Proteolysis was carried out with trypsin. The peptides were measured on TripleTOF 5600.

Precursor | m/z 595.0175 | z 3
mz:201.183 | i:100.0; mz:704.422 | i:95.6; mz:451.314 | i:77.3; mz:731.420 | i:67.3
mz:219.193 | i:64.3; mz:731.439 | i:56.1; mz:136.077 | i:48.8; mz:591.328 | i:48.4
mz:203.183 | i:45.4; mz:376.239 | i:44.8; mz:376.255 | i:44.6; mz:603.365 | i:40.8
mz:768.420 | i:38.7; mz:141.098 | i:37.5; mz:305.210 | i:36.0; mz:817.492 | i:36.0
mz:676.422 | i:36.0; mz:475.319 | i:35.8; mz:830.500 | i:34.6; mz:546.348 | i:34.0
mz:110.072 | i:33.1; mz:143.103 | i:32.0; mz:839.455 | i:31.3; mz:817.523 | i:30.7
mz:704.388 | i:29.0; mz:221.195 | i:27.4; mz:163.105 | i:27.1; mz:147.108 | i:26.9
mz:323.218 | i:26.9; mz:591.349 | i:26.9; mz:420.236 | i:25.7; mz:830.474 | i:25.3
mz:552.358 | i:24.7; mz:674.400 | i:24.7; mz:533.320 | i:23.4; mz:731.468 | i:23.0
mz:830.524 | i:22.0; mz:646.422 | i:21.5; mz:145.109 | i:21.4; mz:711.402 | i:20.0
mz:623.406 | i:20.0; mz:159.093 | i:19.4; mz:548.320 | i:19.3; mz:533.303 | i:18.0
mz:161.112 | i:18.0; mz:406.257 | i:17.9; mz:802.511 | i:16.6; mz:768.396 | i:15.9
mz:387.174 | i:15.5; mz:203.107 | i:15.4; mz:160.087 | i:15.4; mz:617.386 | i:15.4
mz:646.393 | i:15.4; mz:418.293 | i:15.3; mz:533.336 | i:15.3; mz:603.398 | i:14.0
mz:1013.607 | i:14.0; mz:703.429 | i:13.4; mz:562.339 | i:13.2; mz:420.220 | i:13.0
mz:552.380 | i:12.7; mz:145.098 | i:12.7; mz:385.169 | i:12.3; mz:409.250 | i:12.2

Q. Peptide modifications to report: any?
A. Yes: an iTRAQ 8-plex tag on the N-terminus and an iTRAQ 8-plex tag on K12.

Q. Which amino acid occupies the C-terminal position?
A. Residue: lysine (K).

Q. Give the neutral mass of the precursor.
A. Mass (neutral) 1782.031 Da, computed as (m/z − 1.00728) × 3.

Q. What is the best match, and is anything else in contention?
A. [iTRAQ8plex]-TAGGLLLTEATK[iTRAQ8plex] [confident, 99%]

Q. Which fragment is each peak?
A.
- cleaved tag, 305.210
- b1, 406.257
- y1, 451.314
- y2, 552.358
- b4, 591.349
- y3, 623.406
- a5, 676.422
- b5, 704.422
- b6, 817.523

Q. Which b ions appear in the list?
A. b1, b4, b5 and b6.

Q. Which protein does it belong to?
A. 20 kDa chaperonin, chloroplastic (Ahy_A03g010753, A0A445DND4), residues 1117 to 1128; number of other genes with the same peptide: 2.

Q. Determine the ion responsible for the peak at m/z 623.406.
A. mz=623.406; ion=y3; description=the last 3 residues (ATK), charge 1+

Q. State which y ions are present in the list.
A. y1, y2 and y3.